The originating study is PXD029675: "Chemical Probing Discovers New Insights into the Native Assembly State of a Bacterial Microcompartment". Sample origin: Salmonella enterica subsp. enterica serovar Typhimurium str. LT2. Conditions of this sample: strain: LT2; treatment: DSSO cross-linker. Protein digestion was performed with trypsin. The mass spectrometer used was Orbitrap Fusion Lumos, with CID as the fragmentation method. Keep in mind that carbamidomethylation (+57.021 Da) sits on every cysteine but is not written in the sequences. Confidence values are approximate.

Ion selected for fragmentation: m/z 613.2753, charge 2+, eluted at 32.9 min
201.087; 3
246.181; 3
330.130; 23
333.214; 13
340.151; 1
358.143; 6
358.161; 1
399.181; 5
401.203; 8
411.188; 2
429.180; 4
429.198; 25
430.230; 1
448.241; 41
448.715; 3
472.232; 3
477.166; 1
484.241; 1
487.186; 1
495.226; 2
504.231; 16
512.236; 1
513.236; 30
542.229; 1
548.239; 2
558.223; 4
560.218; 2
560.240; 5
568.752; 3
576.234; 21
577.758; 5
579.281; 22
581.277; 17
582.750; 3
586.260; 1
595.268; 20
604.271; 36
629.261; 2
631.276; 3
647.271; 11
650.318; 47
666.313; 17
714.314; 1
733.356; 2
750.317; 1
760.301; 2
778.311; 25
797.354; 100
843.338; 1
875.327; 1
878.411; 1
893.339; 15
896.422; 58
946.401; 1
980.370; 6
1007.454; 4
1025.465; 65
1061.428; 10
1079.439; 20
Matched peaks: 797.354 y(7); 1025.465 y(9); 896.422 y(8); 650.318 y(6); 448.241 y(4); 604.271 prec-H2O(2+); 513.236 y(9)(2+); 778.311 b(7); 429.198 b(4); 330.130 b(3); 579.281 y(5); 576.234 b(5); 1079.439 b(10); 581.277 prec-CH4SO(2+); 504.231 y(9)-H2O(2+); 893.339 b(8); 333.214 y(3); 647.271 b(6); 1061.428 b(10)-H2O; 401.203 a(4); 980.370 b(9); 577.758 y(10)(2+); 399.181 y(7)(2+); 1007.454 y(9)-H2O; 558.223 b(5)-H2O; 448.715 y(8)(2+); 568.752 y(10)-H2O(2+); 201.087 b(2); 246.181 y(2); 760.301 b(7)-H2O; 548.239 a(5); 733.356 y(7)-CH4SO; 629.261 b(6)-H2O; 411.188 b(4)-H2O; 512.236 b(5)-CH4SO; 430.230 y(4)-H2O; 875.327 b(8)-H2O; 878.411 y(8)-H2O; 340.151 int. EEV-H2O; 358.161 int. EEV; 714.314 b(7)-CH4SO; 750.317 a(7)
Best candidate: AEEVM[Oxidation]AMDSVK - confident
Backbone bonds with an ion: 10 of 10; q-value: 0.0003; Observed mass: 1224.536 Da